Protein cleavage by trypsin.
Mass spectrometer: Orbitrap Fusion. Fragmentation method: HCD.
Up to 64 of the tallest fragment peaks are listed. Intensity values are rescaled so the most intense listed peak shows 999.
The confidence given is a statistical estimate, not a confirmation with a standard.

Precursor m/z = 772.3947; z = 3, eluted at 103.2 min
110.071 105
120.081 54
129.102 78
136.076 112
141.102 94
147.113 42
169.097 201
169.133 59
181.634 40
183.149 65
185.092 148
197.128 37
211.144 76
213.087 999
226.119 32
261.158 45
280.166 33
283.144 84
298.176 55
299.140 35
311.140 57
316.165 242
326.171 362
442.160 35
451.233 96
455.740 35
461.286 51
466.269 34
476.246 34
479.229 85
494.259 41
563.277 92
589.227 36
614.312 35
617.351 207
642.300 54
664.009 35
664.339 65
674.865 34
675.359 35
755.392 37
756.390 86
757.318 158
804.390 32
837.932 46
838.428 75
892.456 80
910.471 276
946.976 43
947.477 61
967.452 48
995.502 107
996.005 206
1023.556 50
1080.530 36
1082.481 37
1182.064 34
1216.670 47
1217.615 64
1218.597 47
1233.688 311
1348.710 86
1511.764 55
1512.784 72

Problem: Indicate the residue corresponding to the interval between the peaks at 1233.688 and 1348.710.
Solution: For a gap of 115.022, the match is aspartate (D), with residue mass 115.027.

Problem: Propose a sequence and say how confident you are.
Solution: PDLPAFYYDPLIHPISNTNK [99%]

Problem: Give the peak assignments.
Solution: 110.071 -> immonium H; 120.081 -> immonium F; 129.102 -> y1-H2O+; 136.076 -> immonium Y; 141.102 -> int PA-CO; 147.113 -> y1+; 169.097 -> int PA; 183.149 -> int LP-CO; 185.092 -> a2+; 211.144 -> int LP; 213.087 -> b2+; 261.158 -> y2+; 283.144 -> int FY-CO; 298.176 -> a3+; 311.140 -> int FY; 316.165 -> int PAF; 326.171 -> b3+; 442.160 -> int YYD; 455.740 -> y8++; 461.286 -> int PLIH; 476.246 -> y4+; 479.229 -> int PAFY; 494.259 -> b5+; 563.277 -> y5+; 589.227 -> int FYYD; 617.351 -> y11++; 664.009 -> y17+++; 664.339 -> y17+++ isotope; 674.865 -> y12++; 756.390 -> y13++; 757.318 -> int PAFYYD; 804.390 -> b7+; 837.932 -> y14++; 838.428 -> y14++ isotope; 892.456 -> y8-H2O+; 910.471 -> y8+; 946.976 -> y16++; 947.477 -> y16++ isotope; 967.452 -> b8+; 995.502 -> y17++; 996.005 -> y17++ isotope; 1023.556 -> y9+; 1082.481 -> b9+; 1216.670 -> y11-NH3+; 1233.688 -> y11+; 1348.710 -> y12+; 1511.764 -> y13+